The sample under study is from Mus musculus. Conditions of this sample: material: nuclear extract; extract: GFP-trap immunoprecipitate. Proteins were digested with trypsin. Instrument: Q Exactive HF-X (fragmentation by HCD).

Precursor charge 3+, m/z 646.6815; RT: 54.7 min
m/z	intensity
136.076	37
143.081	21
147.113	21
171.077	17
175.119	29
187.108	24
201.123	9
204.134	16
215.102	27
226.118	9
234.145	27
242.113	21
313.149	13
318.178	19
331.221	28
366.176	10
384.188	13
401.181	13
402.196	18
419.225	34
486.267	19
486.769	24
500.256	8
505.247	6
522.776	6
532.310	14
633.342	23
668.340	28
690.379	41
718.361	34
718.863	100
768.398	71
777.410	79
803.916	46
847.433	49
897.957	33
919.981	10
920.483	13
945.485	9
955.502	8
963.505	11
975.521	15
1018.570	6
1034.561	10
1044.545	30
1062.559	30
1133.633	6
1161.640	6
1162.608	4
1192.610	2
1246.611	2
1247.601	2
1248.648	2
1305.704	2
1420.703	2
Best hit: VDVYRLGTASVSGTITNGK
Chance of being right: 99%
Chemical formula: C83H140N24O29
Mass error: +0.4 ppm
Backbone bonds with an ion: 15 of 18
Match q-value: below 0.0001
Protein's organism: Mus musculus
Residues the ladder does not order: V3-R5, G7-T8
Labelled peaks: 136.076 = Y immonium; 147.113 = y1; 187.108 = a2; 204.134 = y2; 215.102 = b2; 318.178 = y3; 402.196 = y4-NH3; 419.225 = y4; 522.776 = b10-H2O^2+; 532.310 = y5; 633.342 = b5; 690.379 = y7; 777.410 = y8; 803.916 = y16-H2O^2+; 919.981 = y18^2+; 920.483 = y18^2+ iso1; 945.485 = y10-H2O; 963.505 = y10; 975.521 = b9; 1034.561 = y11; 1044.545 = b10-H2O; 1062.559 = b10; 1133.633 = a11; 1161.640 = b11; 1192.610 = y13; 1248.648 = b12; 1305.704 = b13